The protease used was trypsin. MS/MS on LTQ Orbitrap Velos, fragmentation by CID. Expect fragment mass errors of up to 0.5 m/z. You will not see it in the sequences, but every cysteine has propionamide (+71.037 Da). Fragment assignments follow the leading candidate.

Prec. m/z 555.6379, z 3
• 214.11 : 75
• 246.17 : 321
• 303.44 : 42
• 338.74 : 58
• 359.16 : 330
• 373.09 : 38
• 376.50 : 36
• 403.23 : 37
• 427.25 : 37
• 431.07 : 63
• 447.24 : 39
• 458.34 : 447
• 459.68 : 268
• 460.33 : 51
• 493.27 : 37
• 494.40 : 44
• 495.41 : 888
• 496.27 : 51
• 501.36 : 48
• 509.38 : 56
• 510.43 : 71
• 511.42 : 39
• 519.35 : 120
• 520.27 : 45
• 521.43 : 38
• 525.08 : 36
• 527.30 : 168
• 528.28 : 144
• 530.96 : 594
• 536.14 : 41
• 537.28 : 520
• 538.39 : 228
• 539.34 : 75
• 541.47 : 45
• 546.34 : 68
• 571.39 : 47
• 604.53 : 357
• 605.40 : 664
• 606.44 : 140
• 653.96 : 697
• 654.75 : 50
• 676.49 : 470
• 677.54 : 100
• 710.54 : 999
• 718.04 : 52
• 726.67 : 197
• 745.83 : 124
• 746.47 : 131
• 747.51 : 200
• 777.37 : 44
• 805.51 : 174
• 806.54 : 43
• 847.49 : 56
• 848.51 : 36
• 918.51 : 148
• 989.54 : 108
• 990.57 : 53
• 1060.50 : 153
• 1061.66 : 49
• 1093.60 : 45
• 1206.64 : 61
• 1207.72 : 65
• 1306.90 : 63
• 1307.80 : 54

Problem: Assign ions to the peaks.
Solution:
y2 +AR: 246.17
y3 +L: 359.16
y4 +V: 458.34
y5 +F: 605.40
y5²⁺: 303.44
y6 +A: 676.49
y6²⁺: 338.74
y7 +A: 747.51
y8²⁺ +L: 431.07
y13²⁺: 726.67
b2 +NV: 214.11
b5 +DEI: 571.39
b7 +YA: 805.51
b7²⁺: 403.23
b8 +L: 918.51
b8²⁺: 459.68
b9 +A: 989.54
b9²⁺: 495.41
b10 +A: 1060.50
b10²⁺: 530.96
b12²⁺ +FV: 653.96
b13²⁺ +L: 710.54
b14²⁺ +A: 745.83
y11²⁺ or b11²⁺: 604.53
y5 M+1: 606.44
y6 M+1: 677.54
b7 M+1: 806.54
b9 M+1: 990.57
b10 M+1: 1061.66

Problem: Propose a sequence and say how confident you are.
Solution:
#1 NVDEIYALAAFVLAR - very strong

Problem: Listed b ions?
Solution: b2, b5, b7, b8, b9, b10, b12, b13 and b14.